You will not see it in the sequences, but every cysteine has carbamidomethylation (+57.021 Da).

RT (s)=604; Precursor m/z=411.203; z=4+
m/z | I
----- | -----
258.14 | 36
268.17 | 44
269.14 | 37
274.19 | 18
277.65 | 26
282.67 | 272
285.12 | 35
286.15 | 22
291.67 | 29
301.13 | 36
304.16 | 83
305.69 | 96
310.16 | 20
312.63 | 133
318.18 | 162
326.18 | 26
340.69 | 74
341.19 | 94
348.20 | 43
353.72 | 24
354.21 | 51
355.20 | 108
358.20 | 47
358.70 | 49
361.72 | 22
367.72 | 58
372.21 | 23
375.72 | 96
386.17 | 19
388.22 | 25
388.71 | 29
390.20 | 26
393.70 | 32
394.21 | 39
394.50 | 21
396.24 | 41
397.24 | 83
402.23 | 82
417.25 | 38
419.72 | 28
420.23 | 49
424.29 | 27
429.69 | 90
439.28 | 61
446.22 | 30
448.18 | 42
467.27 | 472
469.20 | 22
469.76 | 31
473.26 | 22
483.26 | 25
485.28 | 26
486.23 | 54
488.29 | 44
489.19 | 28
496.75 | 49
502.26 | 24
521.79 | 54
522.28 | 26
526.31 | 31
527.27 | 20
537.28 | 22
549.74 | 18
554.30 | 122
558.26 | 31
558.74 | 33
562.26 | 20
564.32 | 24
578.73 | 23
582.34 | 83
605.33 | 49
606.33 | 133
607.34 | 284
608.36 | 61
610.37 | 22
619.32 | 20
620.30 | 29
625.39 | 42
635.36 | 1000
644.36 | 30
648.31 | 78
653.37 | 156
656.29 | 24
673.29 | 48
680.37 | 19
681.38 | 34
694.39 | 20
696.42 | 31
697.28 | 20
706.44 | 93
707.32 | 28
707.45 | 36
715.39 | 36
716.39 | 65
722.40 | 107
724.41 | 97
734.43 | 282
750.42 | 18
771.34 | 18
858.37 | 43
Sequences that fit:
* EKDNIALSDEHNTR, probable, 90%
Modifications: none
Bonds covered: 5 of 13
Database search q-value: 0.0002
Measured neutral mass: 1640.783 Da
Peak identities: b2 at 258.14 | y6 2+ at 386.17 | y7 2+ at 429.69 | b4-H2O at 469.20 | y8 2+ at 486.23 | y4 at 527.27 | b10 2+ at 558.26 | y6 at 771.34 | y7 at 858.37

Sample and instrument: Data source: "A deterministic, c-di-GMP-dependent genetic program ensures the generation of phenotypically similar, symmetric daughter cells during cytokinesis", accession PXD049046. The sample was obtained from Myxococcus xanthus. Recorded for this sample: material: cells; treatment: biotin 100 µM and cephalexin 35 µg/ml; time: 4 h; medium: 1% CTT liquid medium; extract: streptavidin enrichment of biotinylated proteins, on-bead tryptic digest. Peptides were generated by digestion with trypsin. Instrument: Orbitrap Exploris 480; fragmentation: HCD.